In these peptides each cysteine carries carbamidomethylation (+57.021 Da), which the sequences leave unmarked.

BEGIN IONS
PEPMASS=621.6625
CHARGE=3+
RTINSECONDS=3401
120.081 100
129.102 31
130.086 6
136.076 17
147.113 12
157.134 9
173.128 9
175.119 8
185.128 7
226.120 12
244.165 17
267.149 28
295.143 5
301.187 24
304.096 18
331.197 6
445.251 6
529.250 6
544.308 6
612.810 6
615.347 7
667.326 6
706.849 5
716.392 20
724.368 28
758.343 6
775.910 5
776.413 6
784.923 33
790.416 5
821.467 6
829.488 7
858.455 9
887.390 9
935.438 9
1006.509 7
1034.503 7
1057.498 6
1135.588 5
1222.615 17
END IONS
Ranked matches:
1. FFSERPGNVLTAVNSPK, 99%
Modifications: none
Mass error: -1.6 ppm
Backbone bonds with an ion: 10 of 16
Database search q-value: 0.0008
Source protein: Serine-pyruvate aminotransferase/archaeal aspartate aminotransferase (Ferpe_0342, H9UAE0)
Position in protein: 283-299
Organism: Fervidobacterium pennivorans
Precursor neutral mass: 1861.966 Da
Peptide ends: one end was not made by the enzyme
Stretches of unproven order: S3-N8, V13-N14
What each peak is: immonium F at 120.08, y1-H2O at 129.10, y1-NH3 at 130.09, y1 at 147.11, y2 at 244.17, a2 at 267.15, b2 at 295.14, y3 at 331.20, y5 at 544.31, y6 at 615.35, y7 at 716.39, y15-H2O++ at 775.91, y15-NH3++ at 776.41, y15++ at 784.92, y16++ at 858.46, b8 at 935.44, a9 at 1006.51, b9 at 1034.50

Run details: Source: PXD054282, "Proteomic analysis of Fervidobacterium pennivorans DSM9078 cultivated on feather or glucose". The sample was taken from Fervidobacterium pennivorans DSM 9078. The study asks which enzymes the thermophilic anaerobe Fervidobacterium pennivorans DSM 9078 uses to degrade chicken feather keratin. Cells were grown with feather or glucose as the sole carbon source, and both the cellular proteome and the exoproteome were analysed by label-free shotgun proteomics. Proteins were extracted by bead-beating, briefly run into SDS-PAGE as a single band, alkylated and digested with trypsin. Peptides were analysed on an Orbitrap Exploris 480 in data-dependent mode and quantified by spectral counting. Experimental condition: strain: DSM 9078; genome: CP003260. Enzymatic digestion was performed using trypsin. These spectra were measured on Orbitrap Exploris 480.